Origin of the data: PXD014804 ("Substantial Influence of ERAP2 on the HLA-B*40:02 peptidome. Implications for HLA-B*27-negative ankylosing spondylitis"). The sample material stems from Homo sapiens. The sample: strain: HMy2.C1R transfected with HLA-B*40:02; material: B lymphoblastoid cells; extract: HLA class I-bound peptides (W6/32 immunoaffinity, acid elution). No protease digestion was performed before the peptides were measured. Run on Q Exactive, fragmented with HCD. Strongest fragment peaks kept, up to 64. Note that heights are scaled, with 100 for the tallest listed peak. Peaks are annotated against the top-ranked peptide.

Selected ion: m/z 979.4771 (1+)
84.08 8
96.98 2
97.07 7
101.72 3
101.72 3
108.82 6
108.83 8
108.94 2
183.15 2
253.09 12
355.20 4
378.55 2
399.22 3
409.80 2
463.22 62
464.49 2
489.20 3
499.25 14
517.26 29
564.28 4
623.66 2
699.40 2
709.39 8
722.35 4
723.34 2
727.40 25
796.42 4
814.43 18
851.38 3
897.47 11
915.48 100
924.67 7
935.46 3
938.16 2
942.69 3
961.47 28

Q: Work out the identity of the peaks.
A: 253.09: y2, 463.22: y4, 564.28: y5, 722.35: y7, 851.38: y8, 517.26: b5, 727.40: b7, 814.43: b8, 399.22: y4-CH4SO, 499.25: b5-H2O, 709.39: b7-H2O, 796.42: b8-H2O, 699.40: a7, 915.48: precursor-CH4SO, 961.47: precursor-H2O, 84.08: imm(K-NH3)

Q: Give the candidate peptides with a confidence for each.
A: KETGTPISM[Oxidation] (99%)

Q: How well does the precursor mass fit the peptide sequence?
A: theoretical_mz=979.4765; error=+0.6 ppm.

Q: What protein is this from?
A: DNA polymerase alpha catalytic subunit (POLA1, P09884), residues 402 to 410.